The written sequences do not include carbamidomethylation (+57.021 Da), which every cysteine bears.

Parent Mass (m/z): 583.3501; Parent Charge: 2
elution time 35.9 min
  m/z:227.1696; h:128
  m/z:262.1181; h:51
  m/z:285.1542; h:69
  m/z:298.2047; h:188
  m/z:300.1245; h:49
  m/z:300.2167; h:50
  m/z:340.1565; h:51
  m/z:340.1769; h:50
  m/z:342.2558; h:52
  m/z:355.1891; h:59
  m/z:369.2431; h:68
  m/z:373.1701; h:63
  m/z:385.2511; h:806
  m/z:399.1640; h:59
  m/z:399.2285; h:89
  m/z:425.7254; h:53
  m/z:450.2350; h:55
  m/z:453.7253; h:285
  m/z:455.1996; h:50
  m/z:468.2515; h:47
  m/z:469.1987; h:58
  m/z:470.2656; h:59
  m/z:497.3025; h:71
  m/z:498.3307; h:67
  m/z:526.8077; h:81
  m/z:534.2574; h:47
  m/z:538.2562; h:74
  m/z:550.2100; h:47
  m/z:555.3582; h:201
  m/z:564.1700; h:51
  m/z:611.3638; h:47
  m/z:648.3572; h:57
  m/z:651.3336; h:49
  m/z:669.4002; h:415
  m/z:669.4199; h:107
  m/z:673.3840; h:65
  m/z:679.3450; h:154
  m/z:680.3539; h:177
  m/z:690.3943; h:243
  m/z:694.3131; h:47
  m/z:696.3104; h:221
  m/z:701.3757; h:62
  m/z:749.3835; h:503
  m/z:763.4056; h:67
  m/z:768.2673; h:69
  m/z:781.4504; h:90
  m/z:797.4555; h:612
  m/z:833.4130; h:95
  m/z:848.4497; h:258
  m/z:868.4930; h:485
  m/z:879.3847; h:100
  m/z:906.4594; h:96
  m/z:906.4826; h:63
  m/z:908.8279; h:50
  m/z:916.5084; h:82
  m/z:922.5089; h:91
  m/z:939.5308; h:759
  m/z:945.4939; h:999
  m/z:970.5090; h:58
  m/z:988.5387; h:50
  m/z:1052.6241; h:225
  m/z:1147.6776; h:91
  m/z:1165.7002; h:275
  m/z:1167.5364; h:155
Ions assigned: 227.1696 -> b2, 285.1542 -> int. NGI, 298.2047 -> b3, 300.1245 -> int. QNG, 369.2431 -> b4, 385.2511 -> y3, 399.2285 -> y7^2, 470.2656 -> y9^2, 497.3025 -> b5, 498.3307 -> y4, 526.8077 -> y10^2, 555.3582 -> y5, 651.3336 -> b7-NH3, 669.4002 -> y6, 781.4504 -> b8, 797.4555 -> y7, 868.4930 -> y8, 922.5089 -> y9-NH3, 939.5308 -> y9, 1052.6241 -> y10, 1165.7002 -> precursor
Best hit: ILAAQNGIPLR
Confidence in the match: high
Mods: none
Elemental formula: C52H92N16O14
Calculated mass: 1164.6979 Da
Precursor mass error: -10.5 ppm
Share of listed intensity explained: 49%

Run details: Digestion was done with trypsin.